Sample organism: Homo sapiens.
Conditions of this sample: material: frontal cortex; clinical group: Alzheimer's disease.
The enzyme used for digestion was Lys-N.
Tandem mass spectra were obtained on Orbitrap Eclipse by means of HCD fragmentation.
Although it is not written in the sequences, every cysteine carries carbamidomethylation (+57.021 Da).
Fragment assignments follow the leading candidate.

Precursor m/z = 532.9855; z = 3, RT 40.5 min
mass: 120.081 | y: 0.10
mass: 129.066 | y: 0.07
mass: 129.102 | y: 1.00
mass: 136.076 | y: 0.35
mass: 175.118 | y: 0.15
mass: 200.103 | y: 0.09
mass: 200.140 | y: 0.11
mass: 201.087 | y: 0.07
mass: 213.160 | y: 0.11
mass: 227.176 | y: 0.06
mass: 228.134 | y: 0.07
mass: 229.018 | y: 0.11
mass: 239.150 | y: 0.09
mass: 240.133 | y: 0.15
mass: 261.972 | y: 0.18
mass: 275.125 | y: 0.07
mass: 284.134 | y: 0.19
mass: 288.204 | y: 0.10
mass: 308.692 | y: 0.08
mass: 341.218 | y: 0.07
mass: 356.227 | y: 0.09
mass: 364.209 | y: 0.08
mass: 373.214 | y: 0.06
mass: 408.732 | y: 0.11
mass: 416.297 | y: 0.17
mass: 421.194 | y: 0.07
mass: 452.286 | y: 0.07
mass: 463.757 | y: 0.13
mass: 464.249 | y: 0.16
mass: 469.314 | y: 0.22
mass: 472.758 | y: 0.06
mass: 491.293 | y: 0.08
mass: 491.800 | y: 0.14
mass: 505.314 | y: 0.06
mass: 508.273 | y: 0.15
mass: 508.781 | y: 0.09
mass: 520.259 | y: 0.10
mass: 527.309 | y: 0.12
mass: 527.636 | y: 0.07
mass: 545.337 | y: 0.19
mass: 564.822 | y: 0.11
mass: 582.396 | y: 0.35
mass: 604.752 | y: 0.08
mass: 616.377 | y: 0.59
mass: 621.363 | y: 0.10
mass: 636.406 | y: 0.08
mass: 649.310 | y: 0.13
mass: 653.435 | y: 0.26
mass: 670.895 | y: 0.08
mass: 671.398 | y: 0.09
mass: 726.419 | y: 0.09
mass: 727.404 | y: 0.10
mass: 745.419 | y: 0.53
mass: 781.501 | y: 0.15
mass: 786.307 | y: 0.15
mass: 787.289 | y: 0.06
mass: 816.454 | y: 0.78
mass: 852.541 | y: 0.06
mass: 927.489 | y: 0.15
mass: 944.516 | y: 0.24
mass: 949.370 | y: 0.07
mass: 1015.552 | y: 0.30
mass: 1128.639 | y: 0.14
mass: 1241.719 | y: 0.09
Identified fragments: y1 +R = 175.118, y2 +I = 288.204, y3 +K = 416.297, y4 +E = 545.337, y5 +A = 616.377, y5(2+) = 308.692, y6 +E = 745.419, y6(2+) = 373.214, y7 +A = 816.454, y7(2+) = 408.732, y8 +Q = 944.516, y8(2+) = 472.758, y9 +A = 1015.552, y9(2+) = 508.273, y10 +L = 1128.639, y10(2+) = 564.822, y11 +L = 1241.719, y11(2+) = 621.363, y12(2+) +V = 670.895, b3 +KQV = 356.227, b4 +L = 469.314, b5 +L = 582.396, b6 +A = 653.435, b7 +Q = 781.501, b8 +A = 852.541, b9(2+) +E = 491.293, y3-17(2+) = 200.140, y6-18 = 727.404, y6-18(2+) = 364.209, y8-17 = 927.489, y8-18(2+) = 463.757, y8-17(2+) = 464.249, y13-17(2+) = 726.419, b2-18 = 239.150, b2-17 = 240.133, b2-18(2+) = 120.081, b4-17 = 452.286, b6-17 = 636.406, parent-17(3+) = 527.309, internal-AQ = 200.103, internal-AE = 201.087, internal-VL = 213.160, internal-LL = 227.176, internal-QV = 228.134, internal-QVL = 341.218, y12(2+) M+1 = 671.398
Top hit: KQVLLAQAEAEKIR (confidence 99%)
Modifications: none
Intensity explained: 71%
Bond coverage: 12 of 13
From protein: Flotillin-2 (FLOT2, Q14254)
Protein's organism: Homo sapiens
Neutral mass: 1595.935 Da